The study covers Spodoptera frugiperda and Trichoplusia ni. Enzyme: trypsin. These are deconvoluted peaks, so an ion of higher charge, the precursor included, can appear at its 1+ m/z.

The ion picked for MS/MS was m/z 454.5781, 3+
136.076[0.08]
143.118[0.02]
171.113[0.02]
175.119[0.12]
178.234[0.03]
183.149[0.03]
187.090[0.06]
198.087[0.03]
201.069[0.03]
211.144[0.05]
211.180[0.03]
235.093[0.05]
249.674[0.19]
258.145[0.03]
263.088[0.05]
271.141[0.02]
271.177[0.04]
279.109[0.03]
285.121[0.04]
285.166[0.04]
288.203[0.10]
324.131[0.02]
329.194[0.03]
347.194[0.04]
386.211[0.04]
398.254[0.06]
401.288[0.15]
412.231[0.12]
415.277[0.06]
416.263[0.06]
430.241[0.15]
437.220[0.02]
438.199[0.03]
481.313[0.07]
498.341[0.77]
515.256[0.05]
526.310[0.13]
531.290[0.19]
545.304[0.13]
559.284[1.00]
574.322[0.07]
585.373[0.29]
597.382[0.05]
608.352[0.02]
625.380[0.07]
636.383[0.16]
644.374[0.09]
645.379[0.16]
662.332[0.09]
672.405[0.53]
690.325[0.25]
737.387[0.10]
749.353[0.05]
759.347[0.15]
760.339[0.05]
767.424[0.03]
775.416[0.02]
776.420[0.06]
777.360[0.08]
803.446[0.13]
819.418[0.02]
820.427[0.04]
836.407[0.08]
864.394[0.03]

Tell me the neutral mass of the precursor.
Result 1360.712 Da; calc: (m/z − 1.00728) × 3.

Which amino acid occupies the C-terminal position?
R, arginine.

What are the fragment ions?
  175.119 y1 +R
  288.203 y2 +L
  401.288 y3 +L
  498.341 y4 +P
  249.674 y4(2+)
  585.373 y5 +S
  672.405 y6 +S
  803.446 y7 +M
  329.194 b3 +RAT
  430.241 b4 +T
  559.284 b5 +E
  690.325 b6 +M
  777.360 b7 +S
  864.394 b8 +S
  271.177 y2-NH3
  481.313 y4-NH3
  412.231 b4-H2O
  271.141 b5-H2O(2+)
  759.347 b7-H2O
  760.339 b7-NH3
  531.290 a5
  662.332 a6
  183.149 internal-PL-CO
  211.144 internal-PL

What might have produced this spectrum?
RATTEMSSPLLR 0.99

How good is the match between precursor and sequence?
The calculated value is m/z 454.5784, and the resulting error is -0.6 ppm.

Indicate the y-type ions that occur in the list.
y1, y2, y3, y4, y5, y6 and y7.

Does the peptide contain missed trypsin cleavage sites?
Missed cleavages: 1; C-terminal to R1.